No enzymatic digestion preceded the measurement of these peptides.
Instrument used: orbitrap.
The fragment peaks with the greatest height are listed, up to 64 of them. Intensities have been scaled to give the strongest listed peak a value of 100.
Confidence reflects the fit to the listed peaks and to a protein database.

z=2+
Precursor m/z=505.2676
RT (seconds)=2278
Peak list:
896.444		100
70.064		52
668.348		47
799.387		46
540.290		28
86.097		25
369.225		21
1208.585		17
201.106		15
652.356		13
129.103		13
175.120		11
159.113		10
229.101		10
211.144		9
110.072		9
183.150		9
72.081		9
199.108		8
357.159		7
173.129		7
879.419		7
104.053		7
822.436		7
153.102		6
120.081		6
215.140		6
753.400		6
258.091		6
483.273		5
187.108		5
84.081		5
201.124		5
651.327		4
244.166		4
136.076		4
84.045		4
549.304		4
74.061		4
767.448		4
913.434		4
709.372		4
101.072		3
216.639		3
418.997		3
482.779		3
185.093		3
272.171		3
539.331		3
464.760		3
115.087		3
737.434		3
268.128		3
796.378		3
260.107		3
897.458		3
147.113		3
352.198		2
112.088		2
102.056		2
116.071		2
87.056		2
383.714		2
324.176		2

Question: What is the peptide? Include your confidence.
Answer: LPMQGNPPR, probability 0.99

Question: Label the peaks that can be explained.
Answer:
175.120 → y1
272.171 → y2
369.225 → y3
483.273 → y4
540.290 → y5
668.348 → y6
799.387 → y7
896.444 → y8
211.144 → b2
352.198 → y3-NH3
651.327 → y6-NH3
879.419 → y8-NH3
324.176 → b3-H2O
183.150 → a2
201.106 → int. PM-CO
229.101 → int. PM
260.107 → int. MQ
357.159 → int. PMQ
70.064 → immonium P
84.045 → immonium Q-NH3
86.097 → immonium L/I
87.056 → immonium N
101.072 → immonium Q
104.053 → immonium M
112.088 → immonium R-NH3

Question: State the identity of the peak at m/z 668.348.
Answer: The signal at m/z 668.348 corresponds to y6, namely the last 6 residues (QGNPPR), charge 1+.